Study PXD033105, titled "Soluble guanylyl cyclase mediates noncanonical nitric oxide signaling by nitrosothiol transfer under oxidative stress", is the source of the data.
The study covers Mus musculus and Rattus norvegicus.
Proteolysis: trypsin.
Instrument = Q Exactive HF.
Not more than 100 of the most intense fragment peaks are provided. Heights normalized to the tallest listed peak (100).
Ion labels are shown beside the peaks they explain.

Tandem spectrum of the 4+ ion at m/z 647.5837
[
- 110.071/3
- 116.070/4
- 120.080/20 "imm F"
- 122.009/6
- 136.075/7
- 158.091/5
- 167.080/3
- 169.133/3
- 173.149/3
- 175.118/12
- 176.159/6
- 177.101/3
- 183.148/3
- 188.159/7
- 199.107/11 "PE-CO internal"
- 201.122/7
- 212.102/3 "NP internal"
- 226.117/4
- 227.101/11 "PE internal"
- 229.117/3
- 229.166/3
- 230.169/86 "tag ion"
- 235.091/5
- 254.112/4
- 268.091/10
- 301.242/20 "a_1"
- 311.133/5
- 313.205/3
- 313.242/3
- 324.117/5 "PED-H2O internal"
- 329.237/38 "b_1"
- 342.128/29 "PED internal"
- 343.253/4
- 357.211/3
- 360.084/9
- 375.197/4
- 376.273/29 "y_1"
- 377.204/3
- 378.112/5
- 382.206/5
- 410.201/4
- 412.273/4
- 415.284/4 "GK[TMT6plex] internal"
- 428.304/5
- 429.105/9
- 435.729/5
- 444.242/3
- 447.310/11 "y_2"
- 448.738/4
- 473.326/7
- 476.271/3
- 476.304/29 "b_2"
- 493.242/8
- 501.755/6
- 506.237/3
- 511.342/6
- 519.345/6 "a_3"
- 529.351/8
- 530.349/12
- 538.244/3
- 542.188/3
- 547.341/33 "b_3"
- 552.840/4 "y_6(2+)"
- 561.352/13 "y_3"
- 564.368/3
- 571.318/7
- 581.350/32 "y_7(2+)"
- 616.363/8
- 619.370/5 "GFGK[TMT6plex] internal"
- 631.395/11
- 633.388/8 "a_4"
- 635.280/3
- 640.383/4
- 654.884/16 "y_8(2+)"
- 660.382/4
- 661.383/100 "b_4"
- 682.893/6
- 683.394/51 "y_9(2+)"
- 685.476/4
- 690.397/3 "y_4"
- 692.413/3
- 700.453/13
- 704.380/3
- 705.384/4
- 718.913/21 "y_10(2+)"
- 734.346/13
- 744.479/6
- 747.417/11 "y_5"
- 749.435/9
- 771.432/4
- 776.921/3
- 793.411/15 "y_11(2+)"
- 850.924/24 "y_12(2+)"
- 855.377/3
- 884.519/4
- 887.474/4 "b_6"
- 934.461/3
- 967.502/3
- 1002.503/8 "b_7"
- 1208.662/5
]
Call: [TMT6plex]-VFANPEDC[Methylthio]AGFGK[TMT6plex]GENAK[TMT6plex]
Probability: 99%
Modifications: a TMT 6/10/11-plex tag on the N-terminus, methylthio (MMTS) blocking on C8, a TMT 6/10/11-plex tag on K13 and a TMT 6/10/11-plex tag on K18 | Calculated mass: 2586.3179 Da | Observed mass: 2586.306 Da | Residues whose order the peaks leave open: P5-E6